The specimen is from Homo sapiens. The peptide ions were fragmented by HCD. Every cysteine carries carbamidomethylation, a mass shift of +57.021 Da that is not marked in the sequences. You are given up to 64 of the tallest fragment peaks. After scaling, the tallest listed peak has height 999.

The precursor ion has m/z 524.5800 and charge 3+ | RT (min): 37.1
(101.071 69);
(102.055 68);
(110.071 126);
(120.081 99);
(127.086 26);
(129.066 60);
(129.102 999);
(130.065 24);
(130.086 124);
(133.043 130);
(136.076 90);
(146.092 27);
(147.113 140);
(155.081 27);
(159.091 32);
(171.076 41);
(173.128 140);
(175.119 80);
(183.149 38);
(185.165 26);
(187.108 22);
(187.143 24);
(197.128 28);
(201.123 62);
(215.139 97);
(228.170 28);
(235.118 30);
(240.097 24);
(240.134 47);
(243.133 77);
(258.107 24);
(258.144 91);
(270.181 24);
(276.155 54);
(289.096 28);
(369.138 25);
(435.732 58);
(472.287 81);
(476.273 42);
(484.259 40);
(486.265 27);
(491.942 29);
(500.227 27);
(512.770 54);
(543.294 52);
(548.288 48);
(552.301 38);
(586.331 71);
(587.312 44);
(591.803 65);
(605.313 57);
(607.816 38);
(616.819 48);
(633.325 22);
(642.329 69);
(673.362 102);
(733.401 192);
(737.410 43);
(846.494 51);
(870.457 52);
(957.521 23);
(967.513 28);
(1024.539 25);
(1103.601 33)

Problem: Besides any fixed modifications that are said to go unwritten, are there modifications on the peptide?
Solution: No modification to report.

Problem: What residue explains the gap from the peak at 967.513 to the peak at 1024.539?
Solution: A difference of 57.026 is observed; it matches glycine (G), residue mass 57.021.

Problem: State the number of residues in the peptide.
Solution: It contains 15 residues.

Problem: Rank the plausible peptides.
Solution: AGCTSAGPHFNPLSR
ID confidence: probable, 90%

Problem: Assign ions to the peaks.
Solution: 101.071 a2, 110.071 Imm-H, 120.081 Imm-F, 129.066 b2, 133.043 Imm-C(cam), 175.119 y1, 289.096 b3, 435.732 y7²⁺, 472.287 y4, 484.259 y8²⁺, 512.770 y9²⁺, 548.288 y10²⁺, 586.331 y5, 591.803 y11²⁺, 633.325 y12-H2O²⁺, 642.329 y12²⁺, 733.401 y6, 870.457 y7, 967.513 y8, 1024.539 y9

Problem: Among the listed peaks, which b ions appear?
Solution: b2 and b3.